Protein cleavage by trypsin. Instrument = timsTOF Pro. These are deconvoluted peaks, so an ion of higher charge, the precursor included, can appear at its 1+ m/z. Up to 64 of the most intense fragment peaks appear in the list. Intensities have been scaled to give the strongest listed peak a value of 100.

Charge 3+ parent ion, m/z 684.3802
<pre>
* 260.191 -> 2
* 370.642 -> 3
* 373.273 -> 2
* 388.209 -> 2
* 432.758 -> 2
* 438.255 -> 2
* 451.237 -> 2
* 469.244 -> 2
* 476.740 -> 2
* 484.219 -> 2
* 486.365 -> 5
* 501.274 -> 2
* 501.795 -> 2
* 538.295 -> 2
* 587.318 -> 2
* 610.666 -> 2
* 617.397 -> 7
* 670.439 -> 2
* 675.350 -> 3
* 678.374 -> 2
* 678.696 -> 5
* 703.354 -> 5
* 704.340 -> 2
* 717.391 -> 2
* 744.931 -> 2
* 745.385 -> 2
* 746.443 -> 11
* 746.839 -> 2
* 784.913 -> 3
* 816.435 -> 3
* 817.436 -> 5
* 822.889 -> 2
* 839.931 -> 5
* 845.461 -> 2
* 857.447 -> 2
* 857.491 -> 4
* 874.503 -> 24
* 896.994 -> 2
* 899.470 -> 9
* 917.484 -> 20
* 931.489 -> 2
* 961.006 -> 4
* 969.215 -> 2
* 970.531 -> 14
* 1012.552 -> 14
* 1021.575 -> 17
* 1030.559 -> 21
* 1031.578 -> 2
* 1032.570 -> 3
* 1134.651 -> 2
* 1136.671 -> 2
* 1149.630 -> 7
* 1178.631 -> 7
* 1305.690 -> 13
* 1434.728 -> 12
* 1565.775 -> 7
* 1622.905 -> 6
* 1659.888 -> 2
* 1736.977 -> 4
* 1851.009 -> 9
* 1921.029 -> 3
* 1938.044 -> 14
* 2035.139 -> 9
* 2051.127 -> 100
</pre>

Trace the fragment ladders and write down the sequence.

The 3+ precursor at m/z 684.3802 corresponds to a neutral mass of 2050.119 Da.

In the y series, reading runs from the C-terminus and begins at water plus a proton (19.018):
y ion 373.273: +354.255 = residues left unassigned
y ion 486.365: +113.092 = L/I
y ion 617.397: +131.032 = M
y ion 746.443: +129.046 = E
y ion 874.503: +128.060 = Q
y ion 1021.575: +147.072 = F
y ion 1134.651: +113.076 = L/I
y ion 1622.905: +488.254 = residues left unassigned
y ion 1851.009: +228.104 = tentatively D + L/I, or E + V, or M + P, or N + N, order unknown
y ion 1938.044: +87.035 = S
Remainder from the last y ion to MH+: 113.08 = L/I

b series | from N-terminus | start H+ (1.007):
b ion 703.354: +702.347 = residues left unassigned
b ion 816.435: +113.081 = L/I
b ion 917.484: +101.049 = T
b ion 1030.559: +113.075 = L/I
b ion 1305.690: +275.131 = tentatively F + Q, or K + M(+15.99), order unknown
b ion 1434.728: +129.038 = E
b ion 1565.775: +131.047 = M

Across the two ladders, b 703.354 to the complement of y 1622.905: 274.13 = a mass that would fit H + H

Putting the steps together: LS<228.104><274.13>LTLFQEML<354.255>. This is not a full sequence. Mass does not tell L from I, so L stands for either.

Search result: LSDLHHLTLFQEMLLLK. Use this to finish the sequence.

Gap 228.104 -> DL (228.111)
Gap 274.13 -> HH (274.118)
Gap 354.255 -> LLK (354.263)
Calculated mass 2050.129 Da; observed 2050.119 Da.

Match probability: 0.99
Fragment annotation: 373.27 y3; 486.37 y4; 617.40 y5; 746.44 y6; 874.50 y7; 1021.58 y8; 1134.65 y9; 1622.91 y13; 1851.01 y15; 1938.04 y16; 703.35 b6; 816.44 b7; 917.48 b8; 1030.56 b9; 1305.69 b11; 1434.73 b12; 1565.78 b13; 839.93 b14++; 857.49 y7-NH3; 1921.03 y16-NH3; 961.01 y16-NH3++; 899.47 b8-H2O; 1012.55 b9-H2O; 675.35 a6; 678.37 p-H2O+++; 678.70 p-NH3+++; 2051.13 p; 388.21 internal-LHH